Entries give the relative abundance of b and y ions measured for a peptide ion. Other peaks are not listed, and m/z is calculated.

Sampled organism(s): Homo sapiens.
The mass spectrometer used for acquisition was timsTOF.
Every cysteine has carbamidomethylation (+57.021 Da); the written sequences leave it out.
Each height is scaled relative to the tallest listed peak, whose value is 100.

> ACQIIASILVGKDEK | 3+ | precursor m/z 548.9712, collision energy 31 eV
360.134		94 b(3)
394.729		51 y(7)++
473.218		67 b(4)
519.277		50 y(4)
576.299		51 y(5)
586.302		10 b(5)
643.390		100 y(12)++
657.339		41 b(6)
675.367		71 y(6)
788.451		53 y(7)
988.567		47 y(9)
1059.604		75 y(10)
1172.688		40 y(11)

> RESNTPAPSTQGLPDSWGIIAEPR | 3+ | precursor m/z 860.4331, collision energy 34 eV
272.172		37 y(2)
401.214		35 y(3)
470.728		87 b(9)++
472.251		16 y(4)
585.281		83 b(11)++
585.336		89 y(5)
588.274		51 b(5)
613.792		100 b(12)++
620.820		84 y(11)++
670.334		37 b(13)++
677.362		35 y(12)++
698.420		41 y(6)
705.872		38 y(13)++
718.860		63 b(14)++
755.441		7 y(7)
756.363		50 b(7)
769.902		65 y(14)++
819.890		32 b(16)++
820.426		83 y(15)++
912.468		47 y(17)++
912.929		36 b(17)++
940.448		35 b(9)
941.440		11 b(18)++
941.520		50 y(8)
996.513		23 y(19)++
997.982		73 b(19)++
1028.552		20 y(9)
1041.496		17 b(10)
1054.524		48 b(20)++
1143.579		13 y(10)
1154.564		28 b(22)++
1169.555		42 b(11)
1226.576		41 b(12)
1240.632		27 y(11)
1339.660		34 b(13)
1410.738		27 y(13)
1551.740		7 b(15)

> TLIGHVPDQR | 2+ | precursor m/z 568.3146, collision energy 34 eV
215.139		27 b(2)
303.178		36 y(2)
385.245		24 b(4)
515.257		100 y(4)
522.303		20 b(5)
614.326		56 y(5)
621.372		26 b(6)
751.385		27 y(6)
808.406		61 y(7)
833.452		13 b(8)
921.490		21 y(8)

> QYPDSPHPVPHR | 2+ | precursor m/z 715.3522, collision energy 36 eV
175.119		32 y(1)
292.129		100 b(2)
409.231		85 y(3)
605.352		67 y(5)
742.411		49 y(6)
825.353		65 b(7)
839.464		36 y(7)
926.495		68 y(8)
1021.474		10 b(9)
1138.575		99 y(10)

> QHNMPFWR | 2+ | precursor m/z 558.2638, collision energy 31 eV
361.198		78 y(2)
380.168		39 b(3)
508.267		53 y(3)
511.208		65 b(4)
605.319		24 y(4)
736.360		100 y(5)
850.403		46 y(6)

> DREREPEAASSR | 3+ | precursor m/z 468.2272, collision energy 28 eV
343.664		100 b(5)++
349.183		72 y(3)
359.180		82 y(7)++
420.220		43 y(4)
456.712		93 b(7)++
491.257		71 y(5)
501.752		98 y(9)++
557.279		81 b(4)
566.273		89 y(10)++
571.265		65 b(10)++
614.781		92 b(11)++
620.300		72 y(6)
686.322		60 b(5)
717.353		37 y(7)
846.395		24 y(8)

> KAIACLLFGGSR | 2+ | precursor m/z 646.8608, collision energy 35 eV
313.223		65 b(3)
376.194		35 y(4)
384.261		73 b(4)
523.262		41 y(5)
544.291		35 b(5)
636.346		100 y(6)
657.375		64 b(6)
749.430		24 y(7)
770.459		32 b(7)
909.461		61 y(8)
917.528		48 b(8)
980.498		60 y(9)
1093.582		28 y(10)
1164.619		16 y(11)

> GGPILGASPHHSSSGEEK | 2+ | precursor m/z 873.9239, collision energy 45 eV
325.187		24 b(4)
438.271		41 b(5)
462.219		31 y(4)
566.330		100 b(7)
653.362		62 b(8)
723.316		23 y(7)
860.374		51 y(8)
1024.532		19 b(11)
1181.518		35 y(11)
1309.577		47 y(13)
1422.661		9 y(14)

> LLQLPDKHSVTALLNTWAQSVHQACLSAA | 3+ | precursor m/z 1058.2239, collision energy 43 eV
355.234		54 b(3)
361.208		46 y(4)
468.318		28 b(4)
521.239		65 y(5)
592.276		55 y(6)
616.854		79 b(11)++
652.372		54 b(12)++
708.914		100 b(13)++
720.334		86 y(7)
765.456		71 b(14)++
808.493		19 b(7)
822.478		30 b(15)++
857.393		37 y(8)
873.001		38 b(16)++
956.462		41 y(9)
966.041		48 b(17)++
1001.560		31 b(18)++
1043.494		49 y(10)
1065.589		91 b(19)++
1131.652		43 b(10)
1171.552		30 y(11)
1232.700		62 b(11)
1242.590		29 y(12)
1247.137		31 y(23)++
1326.716		59 b(24)++
1428.669		23 y(13)
1463.274		36 b(26)++
1643.760		20 y(15)

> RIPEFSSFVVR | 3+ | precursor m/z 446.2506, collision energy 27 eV
270.192		51 b(2)
496.288		43 b(4)
520.324		91 y(4)
607.356		100 y(5)
643.356		54 b(5)
694.388		38 y(6)
730.388		39 b(6)
817.420		55 b(7)
841.457		26 y(7)
964.489		27 b(8)

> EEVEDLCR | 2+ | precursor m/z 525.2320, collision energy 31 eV
175.119		11 y(1)
259.092		16 b(2)
335.150		35 y(2)
358.161		11 b(3)
448.234		20 y(3)
487.203		12 b(4)
563.261		34 y(4)
602.230		23 b(5)
692.303		100 y(5)
715.314		7 b(6)
791.372		54 y(6)
920.414		12 y(7)

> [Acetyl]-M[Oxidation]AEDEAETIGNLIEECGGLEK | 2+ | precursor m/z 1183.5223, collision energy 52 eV
389.239		84 y(3)
446.261		89 y(4)
663.313		100 y(6)
792.356		86 y(7)
921.398		41 y(8)
1034.482		78 y(9)
1261.609		56 y(11)

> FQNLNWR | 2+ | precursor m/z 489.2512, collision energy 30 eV
276.134		40 b(2)
361.198		38 y(2)
475.241		33 y(3)
503.261		83 b(4)
588.325		23 y(4)
702.368		100 y(5)
830.427		40 y(6)